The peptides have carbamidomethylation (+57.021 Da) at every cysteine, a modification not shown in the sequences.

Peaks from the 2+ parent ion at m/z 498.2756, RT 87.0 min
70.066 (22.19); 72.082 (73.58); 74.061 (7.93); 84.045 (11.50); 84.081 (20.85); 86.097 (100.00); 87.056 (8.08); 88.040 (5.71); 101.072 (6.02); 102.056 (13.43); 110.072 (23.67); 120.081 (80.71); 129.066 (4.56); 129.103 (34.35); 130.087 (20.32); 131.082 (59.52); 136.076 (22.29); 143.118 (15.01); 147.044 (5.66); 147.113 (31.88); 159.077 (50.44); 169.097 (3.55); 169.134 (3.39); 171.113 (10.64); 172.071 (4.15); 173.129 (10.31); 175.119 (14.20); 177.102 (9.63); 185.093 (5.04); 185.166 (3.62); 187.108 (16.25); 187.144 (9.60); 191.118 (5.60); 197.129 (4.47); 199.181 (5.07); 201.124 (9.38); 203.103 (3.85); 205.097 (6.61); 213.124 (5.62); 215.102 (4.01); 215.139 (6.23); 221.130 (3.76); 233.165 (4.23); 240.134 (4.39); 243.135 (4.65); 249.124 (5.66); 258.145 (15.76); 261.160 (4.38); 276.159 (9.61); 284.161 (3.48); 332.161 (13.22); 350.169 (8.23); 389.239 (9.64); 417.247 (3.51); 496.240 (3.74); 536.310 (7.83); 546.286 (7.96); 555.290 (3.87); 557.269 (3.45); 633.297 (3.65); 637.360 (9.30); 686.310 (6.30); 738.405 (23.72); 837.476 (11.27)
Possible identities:
#1 SAVTTFLEK 0.99
Modified residues: none; Chemical formula: C45H74N10O15; Precursor mass error: +3.1 ppm; Cleavages seen: 7 of 8; Neutral mass: 994.537 Da
Identified fragments:
147.113	y1
276.159	y2
389.239	y3
536.310	y4
637.360	y5
738.405	y6
837.476	y7
159.077	b2
258.145	b3
129.103	y1-H2O
130.087	y1-NH3
240.134	b3-H2O
131.082	a2
143.118	int AV-CO
171.113	int AV
173.129	int VT-CO
185.093	int TT-H2O
201.124	int VT
203.103	int TT
215.139	int LE-CO
221.130	int TF-CO
233.165	int FL-CO
243.135	int LE
249.124	int TF
261.160	int FL
332.161	int TTF-H2O
350.169	int TTF
72.082	imm V
74.061	imm T
84.045	imm E-H2O
84.081	imm K-NH3
86.097	imm L/I
102.056	imm E
120.081	imm F

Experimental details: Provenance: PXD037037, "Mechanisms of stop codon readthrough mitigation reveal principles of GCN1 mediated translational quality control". The study covers Caenorhabditis elegans and Homo sapiens. Protease: trypsin. For these measurements the instrument was Q Exactive HF and fragmentation was done by HCD.